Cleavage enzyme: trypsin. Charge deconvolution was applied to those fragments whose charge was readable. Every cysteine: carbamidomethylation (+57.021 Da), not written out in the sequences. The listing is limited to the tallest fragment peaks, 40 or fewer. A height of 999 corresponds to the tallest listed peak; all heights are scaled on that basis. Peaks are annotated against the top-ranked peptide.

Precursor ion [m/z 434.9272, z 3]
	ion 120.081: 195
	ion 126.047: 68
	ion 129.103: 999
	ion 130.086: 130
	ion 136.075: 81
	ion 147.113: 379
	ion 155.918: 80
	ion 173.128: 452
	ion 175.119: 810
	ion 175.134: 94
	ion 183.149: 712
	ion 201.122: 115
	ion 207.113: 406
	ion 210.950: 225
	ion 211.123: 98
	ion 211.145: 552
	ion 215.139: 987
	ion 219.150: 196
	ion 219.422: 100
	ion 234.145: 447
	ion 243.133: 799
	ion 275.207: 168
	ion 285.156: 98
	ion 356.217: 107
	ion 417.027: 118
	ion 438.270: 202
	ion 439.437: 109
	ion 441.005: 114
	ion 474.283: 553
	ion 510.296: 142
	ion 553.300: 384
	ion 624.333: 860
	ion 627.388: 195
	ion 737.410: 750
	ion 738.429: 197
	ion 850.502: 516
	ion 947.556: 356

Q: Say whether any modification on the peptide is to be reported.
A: None.

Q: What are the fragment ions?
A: [(147.113, "y1 +K"), (275.207, "y2 +K"), (438.270, "y3 +Y"), (553.300, "y4 +D"), (624.333, "y5 +A"), (850.502, "y7 +LL"), (947.556, "y8 +P"), (474.283, "y8++"), (243.133, "b2 +LE"), (356.217, "b3 +I"), (129.103, "y1-H2O"), (130.086, "y1-NH3"), (211.123, "y3-NH3++"), (215.139, "a2"), (183.149, "int IP-CO"), (211.145, "int IP"), (136.075, "imm. Y")]

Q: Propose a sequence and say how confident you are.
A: LEIPLLADYKK
Match confidence: high

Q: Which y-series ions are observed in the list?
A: y1, y2, y3, y4, y5, y7 and y8.